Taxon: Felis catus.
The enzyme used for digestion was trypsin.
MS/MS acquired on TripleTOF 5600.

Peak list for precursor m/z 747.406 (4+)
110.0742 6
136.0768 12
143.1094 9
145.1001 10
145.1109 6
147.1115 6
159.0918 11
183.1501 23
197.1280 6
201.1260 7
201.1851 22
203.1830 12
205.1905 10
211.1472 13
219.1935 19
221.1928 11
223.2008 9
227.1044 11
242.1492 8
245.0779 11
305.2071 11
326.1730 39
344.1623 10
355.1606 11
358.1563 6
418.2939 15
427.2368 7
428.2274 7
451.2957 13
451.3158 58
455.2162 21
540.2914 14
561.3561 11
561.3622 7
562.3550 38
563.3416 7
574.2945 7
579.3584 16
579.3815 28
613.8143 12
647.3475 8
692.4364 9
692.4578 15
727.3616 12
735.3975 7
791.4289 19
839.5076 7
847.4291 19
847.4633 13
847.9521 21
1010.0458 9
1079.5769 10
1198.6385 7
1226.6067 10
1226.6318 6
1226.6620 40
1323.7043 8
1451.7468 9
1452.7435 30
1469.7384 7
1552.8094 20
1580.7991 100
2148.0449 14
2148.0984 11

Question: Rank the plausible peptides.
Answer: [+304.2054]-INDRFEFPEQLPLDEFLQK[+304.2054] (firm)

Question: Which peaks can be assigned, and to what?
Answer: {"326.1730": "internal PLD", "355.1606": "internal PEQ", "418.2939": "b1", "451.3158": "y1", "455.2162": "internal PLDE", "540.2914": "b6++", "561.3622": "y2-H2O", "562.3550": "y2-NH3", "579.3815": "y2", "692.4578": "y3", "1010.0458": "b14++", "1079.5769": "b6", "1226.6620": "b7", "1323.7043": "b8", "1452.7435": "b9", "1552.8094": "a10", "1580.7991": "b10", "2148.0984": "b15"}

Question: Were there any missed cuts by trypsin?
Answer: The enzyme failed to cut after R4, giving a count of 1.

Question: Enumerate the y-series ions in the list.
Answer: y1, y2 and y3.

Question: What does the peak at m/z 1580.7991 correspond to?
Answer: The signal at m/z 1580.7991 is annotated b10: the first 10 residues (INDRFEFPEQ), charge 1+.

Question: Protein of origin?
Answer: Ubiquitin carboxyl-terminal hydrolase 7 (USP7, A0ABI7WNU8), residues 426 to 444.